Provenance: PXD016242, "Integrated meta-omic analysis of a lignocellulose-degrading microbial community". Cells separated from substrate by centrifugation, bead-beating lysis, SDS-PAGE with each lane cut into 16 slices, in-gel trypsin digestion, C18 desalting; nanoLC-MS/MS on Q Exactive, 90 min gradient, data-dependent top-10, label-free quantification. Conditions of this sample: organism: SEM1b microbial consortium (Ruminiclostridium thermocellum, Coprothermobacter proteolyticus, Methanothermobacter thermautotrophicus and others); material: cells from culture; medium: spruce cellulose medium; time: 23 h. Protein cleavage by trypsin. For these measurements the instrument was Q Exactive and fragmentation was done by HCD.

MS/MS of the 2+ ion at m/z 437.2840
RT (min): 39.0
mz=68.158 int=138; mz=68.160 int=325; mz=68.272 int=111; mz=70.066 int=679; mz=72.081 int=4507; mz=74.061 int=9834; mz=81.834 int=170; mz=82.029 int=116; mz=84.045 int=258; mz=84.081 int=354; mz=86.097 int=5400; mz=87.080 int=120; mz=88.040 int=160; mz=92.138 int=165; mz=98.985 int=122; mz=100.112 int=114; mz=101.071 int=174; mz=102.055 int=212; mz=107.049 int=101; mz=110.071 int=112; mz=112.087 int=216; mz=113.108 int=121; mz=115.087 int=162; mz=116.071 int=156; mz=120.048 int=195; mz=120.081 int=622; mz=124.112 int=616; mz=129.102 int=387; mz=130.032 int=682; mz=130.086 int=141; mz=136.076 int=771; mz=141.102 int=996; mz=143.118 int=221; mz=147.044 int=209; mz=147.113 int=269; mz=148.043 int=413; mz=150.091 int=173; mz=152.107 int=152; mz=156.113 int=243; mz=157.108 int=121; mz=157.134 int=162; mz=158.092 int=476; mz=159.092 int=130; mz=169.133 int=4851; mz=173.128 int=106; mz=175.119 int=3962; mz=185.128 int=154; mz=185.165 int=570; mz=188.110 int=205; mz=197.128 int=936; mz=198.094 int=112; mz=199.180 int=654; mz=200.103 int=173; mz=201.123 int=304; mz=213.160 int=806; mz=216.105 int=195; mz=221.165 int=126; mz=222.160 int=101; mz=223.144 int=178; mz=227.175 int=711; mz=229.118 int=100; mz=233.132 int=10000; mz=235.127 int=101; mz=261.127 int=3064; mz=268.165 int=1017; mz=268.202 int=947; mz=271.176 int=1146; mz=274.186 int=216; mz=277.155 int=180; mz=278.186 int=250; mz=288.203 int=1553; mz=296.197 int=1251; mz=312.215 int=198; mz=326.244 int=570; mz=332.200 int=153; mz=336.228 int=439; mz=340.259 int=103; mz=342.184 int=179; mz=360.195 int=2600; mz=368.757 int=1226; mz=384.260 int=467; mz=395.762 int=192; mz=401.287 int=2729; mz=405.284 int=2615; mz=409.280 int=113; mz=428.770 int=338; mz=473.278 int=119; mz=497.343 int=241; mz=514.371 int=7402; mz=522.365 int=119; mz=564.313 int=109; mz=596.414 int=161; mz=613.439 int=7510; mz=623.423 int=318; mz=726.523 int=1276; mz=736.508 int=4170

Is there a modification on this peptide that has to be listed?
Yes, the following: oxidation on M1.

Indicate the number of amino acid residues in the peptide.
It has 7 residues.

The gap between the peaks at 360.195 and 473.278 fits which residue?
The distance between the peaks is 113.083, which fits the residue mass of leucine or isoleucine (L/I), 113.084.

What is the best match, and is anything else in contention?
M[+15.9949]LVLLIR
ID confidence: firm, 99%

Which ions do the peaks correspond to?
  72.081 immonium V
  86.097 immonium L/I
  112.087 immonium R-NH3
  120.048 a_1
  157.108 y_1-H2O
  158.092 y_1-NH3
  175.119 y_1
  185.165 internal LV-CO
  197.128 b_2-CH4SO
  199.180 internal LL-CO
  213.160 internal LV
  227.175 internal LL
  233.132 a_2
  261.127 b_2
  271.176 y_2-NH3
  288.203 y_2
  296.197 b_3-CH4SO
  326.244 internal LVL
  332.200 a_3
  340.259 internal LLI
  342.184 b_3-H2O
  360.195 b_3
  384.260 y_3-NH3
  401.287 y_3
  405.284 p-CH4SO++
  409.280 b_4-CH4SO
  428.770 p-NH3++
  473.278 b_4
  497.343 y_4-NH3
  514.371 y_4
  522.365 b_5-CH4SO
  596.414 y_5-NH3
  613.439 y_5
  726.523 y_6

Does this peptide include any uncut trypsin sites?
No missed cleavages.

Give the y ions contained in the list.
y1, y2, y3, y4, y5 and y6.

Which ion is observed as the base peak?
The peak at m/z 233.132 comes from a_2, that is, the first 2 residues (ML), charge 1+, minus CO.

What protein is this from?
Proline dipeptidase (pepQ, B5Y692, Coprothermobacter proteolyticus), residues 43 to 49.